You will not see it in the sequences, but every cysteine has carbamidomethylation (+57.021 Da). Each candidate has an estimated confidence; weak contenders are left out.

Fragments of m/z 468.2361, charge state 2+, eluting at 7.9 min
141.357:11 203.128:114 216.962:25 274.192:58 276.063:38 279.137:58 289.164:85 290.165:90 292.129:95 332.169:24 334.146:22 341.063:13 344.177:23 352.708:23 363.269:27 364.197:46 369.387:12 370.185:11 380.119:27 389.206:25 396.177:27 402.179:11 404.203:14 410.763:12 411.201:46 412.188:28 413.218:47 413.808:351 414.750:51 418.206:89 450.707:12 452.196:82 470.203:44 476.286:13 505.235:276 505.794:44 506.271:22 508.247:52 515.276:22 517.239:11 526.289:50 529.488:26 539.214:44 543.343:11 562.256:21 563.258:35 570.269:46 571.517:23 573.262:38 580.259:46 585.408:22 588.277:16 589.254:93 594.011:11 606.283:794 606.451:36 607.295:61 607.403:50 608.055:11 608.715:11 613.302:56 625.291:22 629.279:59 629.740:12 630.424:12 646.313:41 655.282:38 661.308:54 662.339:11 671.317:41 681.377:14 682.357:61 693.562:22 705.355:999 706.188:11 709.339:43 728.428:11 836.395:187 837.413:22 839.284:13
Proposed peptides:
1) VMVTSEGGR (99%)
Modifications: none; Chemical formula: C37H66N12O14S; Calculated monoisotopic mass: 934.4542 Da; Explained intensity: 50%; Backbone bonds with an ion: 6 of 8; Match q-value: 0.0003
Assignments: 289.164 y(3); 344.177 y(7)-H2O²⁺; 413.218 b(4)-H2O; 418.206 y(4); 505.235 y(5); 588.277 y(6)-H2O; 589.254 y(6)-NH3; 606.283 y(6); 705.355 y(7); 836.395 y(8)

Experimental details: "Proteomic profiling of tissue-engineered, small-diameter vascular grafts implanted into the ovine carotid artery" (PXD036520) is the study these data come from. Derived from Ovis aries. Digestion enzyme: trypsin. Instrument for these spectra: timsTOF Pro.